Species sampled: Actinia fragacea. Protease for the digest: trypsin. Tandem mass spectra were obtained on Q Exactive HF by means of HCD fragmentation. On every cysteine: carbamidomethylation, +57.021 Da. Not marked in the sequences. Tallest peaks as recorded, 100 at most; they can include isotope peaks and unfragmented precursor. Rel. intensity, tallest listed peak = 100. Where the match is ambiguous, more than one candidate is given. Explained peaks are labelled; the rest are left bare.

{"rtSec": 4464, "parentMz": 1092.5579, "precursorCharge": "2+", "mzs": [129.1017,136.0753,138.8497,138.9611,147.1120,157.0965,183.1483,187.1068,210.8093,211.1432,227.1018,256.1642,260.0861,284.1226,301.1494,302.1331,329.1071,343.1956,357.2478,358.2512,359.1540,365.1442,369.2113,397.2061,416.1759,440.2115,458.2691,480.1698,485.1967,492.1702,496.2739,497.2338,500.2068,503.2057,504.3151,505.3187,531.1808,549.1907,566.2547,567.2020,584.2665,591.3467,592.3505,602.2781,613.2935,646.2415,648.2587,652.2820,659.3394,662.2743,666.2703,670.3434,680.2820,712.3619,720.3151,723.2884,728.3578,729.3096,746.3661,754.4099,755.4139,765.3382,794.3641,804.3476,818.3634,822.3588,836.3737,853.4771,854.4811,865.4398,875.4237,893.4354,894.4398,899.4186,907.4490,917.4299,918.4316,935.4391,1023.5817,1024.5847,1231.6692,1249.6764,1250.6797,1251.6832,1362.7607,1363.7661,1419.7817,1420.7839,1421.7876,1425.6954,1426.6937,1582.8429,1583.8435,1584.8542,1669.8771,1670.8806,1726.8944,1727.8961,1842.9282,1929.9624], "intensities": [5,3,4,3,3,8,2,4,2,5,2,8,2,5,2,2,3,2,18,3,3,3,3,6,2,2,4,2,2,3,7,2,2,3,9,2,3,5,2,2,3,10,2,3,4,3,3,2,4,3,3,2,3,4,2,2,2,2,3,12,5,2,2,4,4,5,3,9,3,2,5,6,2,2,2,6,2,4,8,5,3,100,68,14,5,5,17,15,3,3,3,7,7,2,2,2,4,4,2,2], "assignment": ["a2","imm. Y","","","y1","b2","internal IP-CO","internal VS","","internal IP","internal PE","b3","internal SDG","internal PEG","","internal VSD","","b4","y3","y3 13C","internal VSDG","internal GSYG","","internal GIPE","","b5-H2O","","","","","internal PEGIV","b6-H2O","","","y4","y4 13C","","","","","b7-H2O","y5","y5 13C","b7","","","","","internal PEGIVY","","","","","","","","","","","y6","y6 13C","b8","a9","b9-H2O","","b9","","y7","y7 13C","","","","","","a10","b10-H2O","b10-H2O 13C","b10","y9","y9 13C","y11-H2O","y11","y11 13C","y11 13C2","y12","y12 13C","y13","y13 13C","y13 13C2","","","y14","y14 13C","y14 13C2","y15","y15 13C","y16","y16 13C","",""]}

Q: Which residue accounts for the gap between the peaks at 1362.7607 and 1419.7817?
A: The observed gap, 57.0210, agrees with the residue mass of glycine (G), 57.0215.

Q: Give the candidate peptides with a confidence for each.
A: GVVSDGSYGIPEGIVYSFPIK
How sure: secure

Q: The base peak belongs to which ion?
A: m/z 1249.6764: y11, the last 11 residues (PEGIVYSFPIK), charge 1+.

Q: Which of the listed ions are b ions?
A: b2, b3, b4, b7, b8, b9 and b10.

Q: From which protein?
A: Malate dehydrogenase (LOC116288374, A0A6P8HEL0, Actinia tenebrosa), residues 270 to 290.